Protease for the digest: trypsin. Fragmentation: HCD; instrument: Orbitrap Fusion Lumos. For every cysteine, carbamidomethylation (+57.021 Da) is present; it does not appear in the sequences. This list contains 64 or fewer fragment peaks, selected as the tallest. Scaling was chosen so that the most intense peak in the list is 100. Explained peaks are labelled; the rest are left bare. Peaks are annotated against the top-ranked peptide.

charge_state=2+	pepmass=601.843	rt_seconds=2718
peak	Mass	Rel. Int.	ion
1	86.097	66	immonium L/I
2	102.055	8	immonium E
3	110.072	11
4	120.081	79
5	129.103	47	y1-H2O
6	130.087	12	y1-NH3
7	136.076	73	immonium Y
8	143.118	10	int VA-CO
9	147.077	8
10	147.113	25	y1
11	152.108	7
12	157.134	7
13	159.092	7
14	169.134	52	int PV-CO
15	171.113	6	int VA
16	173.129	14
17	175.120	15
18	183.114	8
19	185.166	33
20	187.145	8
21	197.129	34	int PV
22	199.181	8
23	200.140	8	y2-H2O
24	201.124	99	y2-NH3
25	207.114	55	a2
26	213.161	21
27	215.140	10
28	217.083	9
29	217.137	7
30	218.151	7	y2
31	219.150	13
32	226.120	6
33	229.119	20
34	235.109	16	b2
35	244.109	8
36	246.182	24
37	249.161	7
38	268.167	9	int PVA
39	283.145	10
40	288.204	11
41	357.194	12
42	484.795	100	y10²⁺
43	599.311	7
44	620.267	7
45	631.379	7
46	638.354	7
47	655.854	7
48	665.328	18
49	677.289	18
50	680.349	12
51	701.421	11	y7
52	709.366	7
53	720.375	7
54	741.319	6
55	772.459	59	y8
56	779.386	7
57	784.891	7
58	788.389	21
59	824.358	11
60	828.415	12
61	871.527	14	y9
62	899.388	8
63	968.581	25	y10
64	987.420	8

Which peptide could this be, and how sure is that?
AYPVAEAVALAK
Conf.: almost certain, 99%

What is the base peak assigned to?
m/z 484.795 is y10²⁺: the last 10 residues (PVAEAVALAK), charge 2+.

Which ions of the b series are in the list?
b2.

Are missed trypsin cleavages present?
No site was missed.

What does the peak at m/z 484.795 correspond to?
m/z: 484.795 | Ion: y10²⁺ | Description: the last 10 residues (PVAEAVALAK), charge 2+